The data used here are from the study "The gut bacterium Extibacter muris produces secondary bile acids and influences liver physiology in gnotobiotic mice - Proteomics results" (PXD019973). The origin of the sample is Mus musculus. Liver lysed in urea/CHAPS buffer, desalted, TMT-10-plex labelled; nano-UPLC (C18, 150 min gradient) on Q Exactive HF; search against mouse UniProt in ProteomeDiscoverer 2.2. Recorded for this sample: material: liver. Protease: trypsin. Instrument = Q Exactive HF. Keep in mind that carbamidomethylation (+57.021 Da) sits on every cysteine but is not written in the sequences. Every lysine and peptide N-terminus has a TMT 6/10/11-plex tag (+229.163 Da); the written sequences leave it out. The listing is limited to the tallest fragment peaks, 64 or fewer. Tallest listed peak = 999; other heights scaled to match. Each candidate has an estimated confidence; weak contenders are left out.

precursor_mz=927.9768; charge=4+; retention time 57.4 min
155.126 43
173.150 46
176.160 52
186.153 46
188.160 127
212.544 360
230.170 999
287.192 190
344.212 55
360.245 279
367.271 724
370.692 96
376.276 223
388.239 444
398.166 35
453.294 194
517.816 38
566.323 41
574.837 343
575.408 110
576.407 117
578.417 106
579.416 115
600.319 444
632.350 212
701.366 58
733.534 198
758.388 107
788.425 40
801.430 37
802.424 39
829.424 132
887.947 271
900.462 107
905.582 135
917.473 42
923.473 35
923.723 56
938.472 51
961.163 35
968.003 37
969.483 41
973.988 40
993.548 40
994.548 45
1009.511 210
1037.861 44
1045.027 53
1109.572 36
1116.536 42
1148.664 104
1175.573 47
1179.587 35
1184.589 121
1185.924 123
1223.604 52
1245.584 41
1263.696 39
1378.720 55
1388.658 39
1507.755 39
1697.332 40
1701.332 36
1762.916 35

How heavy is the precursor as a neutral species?
Mass (neutral) 3707.878 Da, computed as (m/z − 1.00728) × 4.

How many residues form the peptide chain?
It contains 28 residues.

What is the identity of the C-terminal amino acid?
That is lysine (K).

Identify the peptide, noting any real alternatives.
GTPDTGAASEEKGDTAAALEDDNEGDKK [near certain]

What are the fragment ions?
230.170 = whole tag | 287.192 = b1 | 360.245 = a2 | 367.271 = y2 2+ | 376.276 = y1 | 388.239 = b2 | 453.294 = y4 2+ | 517.816 = y5 2+ | 566.323 = y6-NH3 2+ | 574.837 = y6 2+ | 600.319 = b4 | 632.350 = y7 2+ | 701.366 = b5 | 733.534 = y2 | 758.388 = b6 | 801.430 = a7 | 829.424 = b7 | 887.947 = b14 2+ | 900.462 = b8 | 905.582 = y4 | 923.473 = parent-H2O 4+ | 923.723 = parent-NH3 4+ | 938.472 = b15 2+ | 968.003 = y14 2+ | 969.483 = b9-H2O | 973.988 = b16 2+ | 1009.511 = b17 2+ | 1045.027 = b18 2+ | 1116.536 = b10 | 1148.664 = y6 | 1223.604 = b21 2+ | 1245.584 = b11 | 1263.696 = y7 | 1378.720 = y8 | 1507.755 = y9 | 1762.916 = y12

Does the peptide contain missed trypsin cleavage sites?
Missed after K12 and K27; count 2.

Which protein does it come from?
Eukaryotic translation initiation factor 5B (Eif5b, Q05D44), residues 286 to 313.

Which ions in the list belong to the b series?
b1, b2, b4, b5, b6, b7, b8, b10, b11, b14, b15, b16, b17, b18 and b21.